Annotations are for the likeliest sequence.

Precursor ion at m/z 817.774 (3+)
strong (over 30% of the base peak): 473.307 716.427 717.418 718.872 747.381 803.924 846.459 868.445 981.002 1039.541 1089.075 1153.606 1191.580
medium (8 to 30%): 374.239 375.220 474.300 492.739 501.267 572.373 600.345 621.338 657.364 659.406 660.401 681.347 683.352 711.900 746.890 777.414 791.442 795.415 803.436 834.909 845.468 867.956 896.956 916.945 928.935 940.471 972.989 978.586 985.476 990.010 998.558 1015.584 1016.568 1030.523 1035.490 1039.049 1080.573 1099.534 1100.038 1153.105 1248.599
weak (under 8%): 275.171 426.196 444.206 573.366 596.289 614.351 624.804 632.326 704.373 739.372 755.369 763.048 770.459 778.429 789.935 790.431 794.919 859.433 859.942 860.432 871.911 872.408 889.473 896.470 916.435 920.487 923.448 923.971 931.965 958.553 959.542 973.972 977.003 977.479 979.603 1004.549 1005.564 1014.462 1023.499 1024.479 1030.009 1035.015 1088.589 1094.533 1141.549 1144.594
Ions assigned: [(275.171, "y2"), (374.239, "y3"), (473.307, "y4"), (572.373, "y5"), (659.406, "y6"), (716.427, "y7"), (845.468, "y8"), (958.553, "y9"), (1015.584, "y10"), (683.352, "b12^2"), (718.872, "b13^2"), (747.381, "b14^2"), (803.924, "b15^2"), (868.445, "b16^2"), (896.956, "b17^2"), (940.471, "b18^2"), (990.010, "b19^2"), (1039.541, "b20^2"), (1089.075, "b21^2"), (1153.105, "b22^2"), (998.558, "y10-17"), (791.442, "b7-18"), (920.487, "b8-17"), (794.919, "b15-18^2"), (795.415, "b15-17^2"), (859.433, "b16-18^2"), (931.965, "b18-17^2"), (981.002, "b19-18^2"), (1144.594, "b22-17^2"), (859.942, "b16-18^2 M+1"), (1153.606, "b22^2 M+1")]
Peptide: ALEEPLRQIAQ[+0.9840]N[+0.9840]AGLEGSVVVQK
Confidence in the match: tentative, 40%
Next best: ALEEPLRQ[+0.9840]IAQ[+0.9840]NAGLEGSVVVQK (tentative, 40%); ALEEPLRQ[+0.9840]IAQN[+0.9840]AGLEGSVVVQK (doubtful, 15%)
The fragments leave the site open.

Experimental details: Proteolysis: trypsin. Run on LTQ Orbitrap Velos, fragmented with CID.